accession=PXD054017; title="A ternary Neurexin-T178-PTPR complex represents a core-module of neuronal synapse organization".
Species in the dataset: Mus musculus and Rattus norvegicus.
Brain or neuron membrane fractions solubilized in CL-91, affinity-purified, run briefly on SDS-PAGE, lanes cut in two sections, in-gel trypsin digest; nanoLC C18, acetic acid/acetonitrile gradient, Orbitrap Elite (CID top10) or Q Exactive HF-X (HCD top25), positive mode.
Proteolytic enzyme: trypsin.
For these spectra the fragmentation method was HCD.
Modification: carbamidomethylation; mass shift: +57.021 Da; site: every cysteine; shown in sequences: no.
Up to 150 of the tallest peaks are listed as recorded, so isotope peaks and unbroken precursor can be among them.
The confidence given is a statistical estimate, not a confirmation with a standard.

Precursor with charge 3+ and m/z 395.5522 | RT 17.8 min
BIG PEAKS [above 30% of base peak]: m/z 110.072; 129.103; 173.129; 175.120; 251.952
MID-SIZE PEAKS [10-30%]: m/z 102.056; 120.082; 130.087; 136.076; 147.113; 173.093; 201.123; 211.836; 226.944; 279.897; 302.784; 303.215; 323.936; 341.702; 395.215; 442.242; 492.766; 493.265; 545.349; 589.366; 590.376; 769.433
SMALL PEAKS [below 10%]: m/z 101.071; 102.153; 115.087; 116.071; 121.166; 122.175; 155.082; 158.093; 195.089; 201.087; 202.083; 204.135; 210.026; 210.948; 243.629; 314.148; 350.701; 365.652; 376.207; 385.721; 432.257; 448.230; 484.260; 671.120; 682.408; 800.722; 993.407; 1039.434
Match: SLTNSHLEKR (99%)
Modified residues: none; Theoretical neutral mass: 1183.6309 Da; Backbone bonds with an ion: 8 of 9; Measured neutral mass: 1183.635 Da
Assigned peaks: 102.06 [E immonium]; 110.07 [H immonium]; 158.09 [y1-NH3]; 173.13 [a2]; 175.12 [y1]; 201.12 [b2]; 303.22 [y2]; 341.70 [y5^2]; 432.26 [y3]; 442.24 [y7^2]; 484.26 [y8-NH3^2]; 492.77 [y8^2]; 493.27 [y8^2 isotope]; 545.35 [y4]; 682.41 [y5]; 769.43 [y6]